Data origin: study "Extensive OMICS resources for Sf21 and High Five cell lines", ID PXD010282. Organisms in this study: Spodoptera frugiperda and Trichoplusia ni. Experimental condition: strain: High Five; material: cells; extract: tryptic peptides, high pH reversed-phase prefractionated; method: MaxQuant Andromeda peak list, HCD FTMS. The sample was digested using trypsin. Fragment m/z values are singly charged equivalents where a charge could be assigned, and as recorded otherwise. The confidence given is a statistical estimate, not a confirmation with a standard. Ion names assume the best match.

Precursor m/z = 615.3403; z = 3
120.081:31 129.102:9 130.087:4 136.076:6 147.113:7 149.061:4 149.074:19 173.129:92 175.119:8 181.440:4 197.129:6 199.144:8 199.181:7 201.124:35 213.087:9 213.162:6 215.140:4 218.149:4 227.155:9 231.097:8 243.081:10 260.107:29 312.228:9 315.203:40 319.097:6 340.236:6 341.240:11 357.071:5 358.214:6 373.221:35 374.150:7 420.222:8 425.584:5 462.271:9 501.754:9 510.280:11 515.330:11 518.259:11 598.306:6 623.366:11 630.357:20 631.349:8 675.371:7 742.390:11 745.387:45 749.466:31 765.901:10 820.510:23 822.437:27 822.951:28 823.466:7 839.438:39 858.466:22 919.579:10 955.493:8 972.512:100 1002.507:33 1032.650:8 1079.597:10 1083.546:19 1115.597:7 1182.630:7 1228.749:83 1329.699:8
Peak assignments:
* 147.113 = y1
* 218.149 = y2
* 315.203 = y3
* 462.271 = y4
* 675.371 = y6
* 1079.597 = y9
* 765.901 = y13(2+)
* 822.437 = y14(2+)
* 201.124 = b2
* 129.102 = y1-H2O
* 130.087 = y1-NH3
* 173.129 = a2
* 120.081 = imm(F)
* 136.076 = imm(Y)
Matches:
1. TVLNVTHYQINVFPAK 99%
Modifications: none; Formula: C86H134N22O23; Calculated mass: 1842.9992 Da; Error: -0.1 ppm; Matched intensity: 26%; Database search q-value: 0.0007; Order not fixed by the main ion series: T1-V2, N4-H7, Y8-I10, N11-V12